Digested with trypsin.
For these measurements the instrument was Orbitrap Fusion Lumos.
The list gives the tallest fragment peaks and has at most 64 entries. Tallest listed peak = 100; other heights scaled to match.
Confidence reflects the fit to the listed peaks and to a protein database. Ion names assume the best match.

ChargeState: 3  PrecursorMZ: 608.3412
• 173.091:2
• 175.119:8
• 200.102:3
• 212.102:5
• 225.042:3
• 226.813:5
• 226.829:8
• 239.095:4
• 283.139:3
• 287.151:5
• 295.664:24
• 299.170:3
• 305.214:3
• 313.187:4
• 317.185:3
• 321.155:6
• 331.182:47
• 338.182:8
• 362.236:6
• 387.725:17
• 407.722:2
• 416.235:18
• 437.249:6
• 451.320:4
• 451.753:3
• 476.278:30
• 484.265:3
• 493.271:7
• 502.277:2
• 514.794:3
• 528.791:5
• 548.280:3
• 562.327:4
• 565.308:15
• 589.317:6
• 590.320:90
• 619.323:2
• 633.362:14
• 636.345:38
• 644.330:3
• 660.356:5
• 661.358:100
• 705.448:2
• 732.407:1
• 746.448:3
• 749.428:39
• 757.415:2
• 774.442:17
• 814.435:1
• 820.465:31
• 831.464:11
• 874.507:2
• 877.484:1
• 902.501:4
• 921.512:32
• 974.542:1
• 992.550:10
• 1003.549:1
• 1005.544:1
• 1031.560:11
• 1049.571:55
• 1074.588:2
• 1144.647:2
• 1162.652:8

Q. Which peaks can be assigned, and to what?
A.
- y1 +R, 175.119
- y2 +Y, 338.182
- y3 +V, 437.249
- y4 +Q, 565.308
- y5 +A, 636.345
- y6 +L, 749.428
- y7 +A, 820.465
- y8 +T, 921.512
- y9 +A, 992.550
- y10 +G, 1049.571
- y11 +L, 1162.652
- b1 +[+304.2071]-G, 362.236
- b2 +N, 476.278
- b3 +N, 590.320
- b4 +A, 661.358
- b5 +L, 774.442
- b6 +G, 831.464
- b7 +A, 902.501
- b8 +T, 1003.549
- b9 +A, 1074.588
- y2-NH3, 321.155
- y4-NH3, 548.280
- y5-NH3, 619.323
- y6-NH3, 732.407
- y9-H2O, 974.542
- y10-H2O, 1031.560
- y11-H2O, 1144.647
- b4-NH3, 644.330
- b5-NH3, 757.415
- b6-NH3, 814.435
- a3, 562.327
- a4, 633.362
- a5, 746.448
- a7, 874.507
- AT internal, 173.091
- AQ internal, 200.102
- NAL internal, 299.170
- LAQ internal, 313.187
- tag ion, 305.214

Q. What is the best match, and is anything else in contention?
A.
- [+304.2071]-GNNALGATALAQVYR [99%]

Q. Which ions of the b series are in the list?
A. b1, b2, b3, b4, b5, b6, b7, b8 and b9.

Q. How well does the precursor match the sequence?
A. Theoretical m/z = 608.3413, thus error = -0.2 ppm.

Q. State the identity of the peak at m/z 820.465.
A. Assignment for m/z 820.465: y7, i.e. the last 7 residues (ALAQVYR), charge 1+.